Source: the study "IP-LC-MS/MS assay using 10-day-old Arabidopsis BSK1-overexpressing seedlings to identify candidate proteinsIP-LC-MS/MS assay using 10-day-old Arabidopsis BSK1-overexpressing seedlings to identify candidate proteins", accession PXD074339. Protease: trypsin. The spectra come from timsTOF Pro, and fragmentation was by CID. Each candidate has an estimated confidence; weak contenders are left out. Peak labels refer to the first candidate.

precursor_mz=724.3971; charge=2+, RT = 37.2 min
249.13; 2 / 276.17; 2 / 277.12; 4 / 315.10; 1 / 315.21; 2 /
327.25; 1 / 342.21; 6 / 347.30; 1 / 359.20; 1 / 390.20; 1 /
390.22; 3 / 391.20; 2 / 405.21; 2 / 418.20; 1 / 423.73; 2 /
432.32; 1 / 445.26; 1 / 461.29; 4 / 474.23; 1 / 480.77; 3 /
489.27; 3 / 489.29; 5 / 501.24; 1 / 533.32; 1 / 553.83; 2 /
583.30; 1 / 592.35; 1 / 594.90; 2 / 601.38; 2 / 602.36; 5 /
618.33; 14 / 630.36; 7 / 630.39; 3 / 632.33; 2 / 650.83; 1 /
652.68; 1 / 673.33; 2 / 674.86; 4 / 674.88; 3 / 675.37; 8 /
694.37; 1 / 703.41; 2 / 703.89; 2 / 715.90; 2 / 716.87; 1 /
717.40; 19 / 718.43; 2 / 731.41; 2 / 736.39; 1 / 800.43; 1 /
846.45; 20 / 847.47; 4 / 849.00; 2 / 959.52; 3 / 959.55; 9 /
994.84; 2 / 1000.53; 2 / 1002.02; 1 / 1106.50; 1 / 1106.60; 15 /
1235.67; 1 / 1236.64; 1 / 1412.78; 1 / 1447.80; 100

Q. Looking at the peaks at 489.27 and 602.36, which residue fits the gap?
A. With a residue mass of 113.08, leucine or isoleucine (L/I) matches the gap of 113.09.

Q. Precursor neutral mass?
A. Subtract 1.00728 from the m/z and multiply the result by 2: 1446.780 Da.

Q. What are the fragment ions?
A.
* 276.17 = y2 +TR
* 405.21 = y3 +E
* 533.32 = y4 +K
* 630.36 = y5 +P
* 717.40 = y6 +S
* 359.20 = y6++
* 846.45 = y7 +E
* 423.73 = y7++
* 959.52 = y8 +L
* 1106.60 = y9 +F
* 618.33 = y10++ +E
* 674.86 = y11++ +L
* 342.21 = b3 +VLE
* 489.27 = b4 +F
* 602.36 = b5 +L
* 731.41 = b6 +E
* 800.43 = b7-H2O
* 703.41 = a6
* 715.90 = precursor-NH3++
* 1447.80 = precursor
* 390.20 = internal LEF

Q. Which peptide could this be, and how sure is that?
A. VLEFLESPKETR
ID confidence: 0.99

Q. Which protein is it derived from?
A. DEK domain-containing chromatin-associated protein 2 (DEK2, Q84JB7), residues 232 to 243; number of other genes with the same peptide: 2.

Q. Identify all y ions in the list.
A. y2, y3, y4, y5, y6, y7, y8, y9, y10 and y11.

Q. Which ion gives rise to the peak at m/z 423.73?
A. For m/z 423.73, the assignment is y7++: the last 7 residues (ESPKETR), charge 2+.

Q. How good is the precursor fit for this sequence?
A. The expected m/z is 724.3932, making the error +5.4 ppm.